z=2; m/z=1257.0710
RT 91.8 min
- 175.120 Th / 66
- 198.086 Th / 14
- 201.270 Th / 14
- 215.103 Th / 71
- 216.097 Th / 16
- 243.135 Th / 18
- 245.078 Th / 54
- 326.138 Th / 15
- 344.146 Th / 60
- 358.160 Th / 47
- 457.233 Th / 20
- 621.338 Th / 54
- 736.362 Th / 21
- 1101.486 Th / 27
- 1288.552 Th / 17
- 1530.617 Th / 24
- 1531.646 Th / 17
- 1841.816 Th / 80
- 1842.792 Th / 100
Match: VDELSQPTLNEGESYDDFLADR, probability 90%
Formula: C107H161N27O43; Calculated mass: 2512.1242 Da; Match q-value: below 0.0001; Measured neutral mass: 2512.127 Da; Order not fixed by the main ion series: V1-D2, S5-Q6, P7-L9, N10-E13, S14-D16, F18-D21
Identified fragments: y16 (1841.816) | b2 (215.103) | y1 (175.120) | b3 (344.146) | y5 (621.338) | internal DE (245.078) | internal DEL (358.160) | y9 (1101.486) | y13 (1530.617) | y6 (736.362) | b4 (457.233) | internal EL (243.135) | internal SQ (216.097) | b3-H2O (326.138) | internal SQ-H2O (198.086)

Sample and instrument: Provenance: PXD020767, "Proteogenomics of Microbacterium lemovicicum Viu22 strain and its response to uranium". Organism: Microbacterium sp. LEw-1055. Sample details: strain: Viu22. Digest: trypsin. For these measurements the instrument was Q Exactive HF.